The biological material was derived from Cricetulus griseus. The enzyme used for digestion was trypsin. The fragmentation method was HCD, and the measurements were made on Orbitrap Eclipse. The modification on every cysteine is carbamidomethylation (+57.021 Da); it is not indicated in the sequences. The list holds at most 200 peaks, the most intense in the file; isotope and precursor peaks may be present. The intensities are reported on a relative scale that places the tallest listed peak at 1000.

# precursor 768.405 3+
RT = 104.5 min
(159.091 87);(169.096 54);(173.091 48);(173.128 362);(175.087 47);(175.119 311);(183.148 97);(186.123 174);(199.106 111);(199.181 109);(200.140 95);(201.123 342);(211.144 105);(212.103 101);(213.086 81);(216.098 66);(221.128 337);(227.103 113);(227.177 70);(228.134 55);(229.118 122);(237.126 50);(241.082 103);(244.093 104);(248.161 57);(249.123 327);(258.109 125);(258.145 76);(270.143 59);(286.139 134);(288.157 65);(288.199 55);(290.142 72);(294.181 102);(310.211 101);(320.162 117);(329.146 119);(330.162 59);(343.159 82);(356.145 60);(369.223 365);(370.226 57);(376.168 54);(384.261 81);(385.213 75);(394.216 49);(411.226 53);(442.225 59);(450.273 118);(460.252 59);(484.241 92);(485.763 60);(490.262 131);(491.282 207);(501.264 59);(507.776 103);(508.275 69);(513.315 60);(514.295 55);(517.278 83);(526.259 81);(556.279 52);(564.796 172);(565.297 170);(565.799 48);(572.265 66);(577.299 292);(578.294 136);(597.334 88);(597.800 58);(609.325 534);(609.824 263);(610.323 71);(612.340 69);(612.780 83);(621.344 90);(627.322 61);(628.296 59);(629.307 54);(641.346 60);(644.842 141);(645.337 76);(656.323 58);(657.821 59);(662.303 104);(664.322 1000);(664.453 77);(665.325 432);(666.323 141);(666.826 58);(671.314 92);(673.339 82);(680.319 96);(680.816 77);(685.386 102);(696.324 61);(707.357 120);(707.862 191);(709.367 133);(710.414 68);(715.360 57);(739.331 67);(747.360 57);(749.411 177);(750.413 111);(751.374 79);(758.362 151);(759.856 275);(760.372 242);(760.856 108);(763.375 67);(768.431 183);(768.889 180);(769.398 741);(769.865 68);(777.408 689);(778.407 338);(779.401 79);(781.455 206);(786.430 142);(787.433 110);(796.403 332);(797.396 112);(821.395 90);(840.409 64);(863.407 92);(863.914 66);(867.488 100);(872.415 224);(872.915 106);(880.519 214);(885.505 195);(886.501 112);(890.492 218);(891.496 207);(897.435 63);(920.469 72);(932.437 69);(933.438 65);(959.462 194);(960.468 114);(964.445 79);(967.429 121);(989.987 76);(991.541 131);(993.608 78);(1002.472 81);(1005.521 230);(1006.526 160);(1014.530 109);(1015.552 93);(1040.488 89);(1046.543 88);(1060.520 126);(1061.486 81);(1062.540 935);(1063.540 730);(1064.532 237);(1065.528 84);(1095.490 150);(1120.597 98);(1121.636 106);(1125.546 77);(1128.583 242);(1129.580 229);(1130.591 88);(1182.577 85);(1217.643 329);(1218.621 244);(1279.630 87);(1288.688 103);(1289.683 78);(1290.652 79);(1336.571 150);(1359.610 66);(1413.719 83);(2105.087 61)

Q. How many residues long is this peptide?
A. Its length is 22 residues.

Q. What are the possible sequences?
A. VGKVETATVENIGDLLSSSIDR [firm]

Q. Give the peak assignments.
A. y1 (175.119), internal LSS-H2O (270.143), internal IGD (286.139), internal LSS (288.157), y2 (290.142), internal VEN (343.159), b4 (384.261), y3-H2O (385.213), y4 (490.262), b10++ (507.776), b10++ M+1 (508.275), b11-NH3++ (556.279), b11++ (564.796), b11++ M+1 (565.297), b11++ M+2 (565.799), y5 (577.299), b6-NH3 (597.334), b12-H2O++ (612.340), b12++ (621.344), b13-NH3++ (641.346), y6 (664.322), y6 M+1 (665.325), y6 M+2 (666.323), b7 (685.386), b14++ (707.357), b14++ M+1 (707.862), y7-NH3 (760.372), y7 (777.408), y7 M+1 (778.407), b8 (786.430), b8 M+1 (787.433), b9-H2O (867.488), b9 (885.505), b9 M+1 (886.501), y8 (890.492), y8 M+1 (891.496), y9 (1005.521), y9 M+1 (1006.526), b10 (1014.530), y10 (1062.540), y10 M+1 (1063.540), b11 (1128.583), b11 M+1 (1129.580), b11 M+2 (1130.591), b14 (1413.719)

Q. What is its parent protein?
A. IKBKB interacting protein (Ikbip, A0A8C2QIP6), residues 200 to 221.

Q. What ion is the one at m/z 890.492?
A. m/z 890.492, ion y8, the last 8 residues (LLSSSIDR), charge 1+.

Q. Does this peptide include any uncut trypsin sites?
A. Cleavage did not occur after K3; the total is 1.

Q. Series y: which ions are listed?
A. y1, y2, y4, y5, y6, y7, y8, y9 and y10.